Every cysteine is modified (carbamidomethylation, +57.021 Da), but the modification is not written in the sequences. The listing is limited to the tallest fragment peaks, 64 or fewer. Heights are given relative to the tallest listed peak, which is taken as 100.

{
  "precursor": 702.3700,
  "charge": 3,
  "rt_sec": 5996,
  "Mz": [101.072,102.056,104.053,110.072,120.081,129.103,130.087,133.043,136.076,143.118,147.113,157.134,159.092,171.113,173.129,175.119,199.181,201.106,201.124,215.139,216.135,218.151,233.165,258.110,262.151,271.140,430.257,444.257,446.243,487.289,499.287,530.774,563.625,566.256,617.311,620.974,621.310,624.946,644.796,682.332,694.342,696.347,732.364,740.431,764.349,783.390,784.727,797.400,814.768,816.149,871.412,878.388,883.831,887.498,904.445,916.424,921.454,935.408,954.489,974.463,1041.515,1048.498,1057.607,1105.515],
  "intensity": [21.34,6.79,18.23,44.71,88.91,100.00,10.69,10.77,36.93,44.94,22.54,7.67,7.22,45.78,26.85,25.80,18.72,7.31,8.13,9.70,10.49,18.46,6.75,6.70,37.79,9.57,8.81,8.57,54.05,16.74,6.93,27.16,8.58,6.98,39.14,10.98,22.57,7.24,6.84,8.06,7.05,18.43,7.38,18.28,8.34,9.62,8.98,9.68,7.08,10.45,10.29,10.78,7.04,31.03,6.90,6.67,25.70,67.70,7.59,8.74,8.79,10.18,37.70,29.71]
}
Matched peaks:
147.113 → y1 +K
218.151 → y2 +A
446.243 → y4 +PM
617.311 → y6 +GN
764.349 → y7 +M[+15.9949]
878.388 → y8 +N
935.408 → y9 +G
1048.498 → y10 +L
1105.515 → y11 +G
171.113 → b2 +VA
487.289 → b5 +SKT
740.431 → b8 +PVG
887.498 → b9 +F
444.257 → b9 2+
1057.607 → b11 +IG
129.103 → y1-H2O
130.087 → y1-NH3
201.124 → y2-NH3
871.412 → y9-CH4SO
1041.515 → y11-CH4SO
143.118 → a2
216.135 → int. SK
104.053 → imm. M
120.081 → imm. F
Assignment: VASKTPVGFIGLGNM[+15.9949]GNPMAK - confident
Modified residues: oxidation on M15; Formula: C92H153N25O27S2; Calculated monoisotopic mass: 2104.0809 Da; Protein match: 3-hydroxyisobutyrate dehydrogenase, mitochondrial (HIBADH, P31937); Protein positions: 36-56; Organism: Homo sapiens; Precursor neutral mass: 2104.088 Da; Residues the ladder does not order: V1-A2, S3-T5, P6-G8, G16-N17, P18-M19

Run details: Sample source (organism): Homo sapiens. For these spectra the fragmentation method was HCD.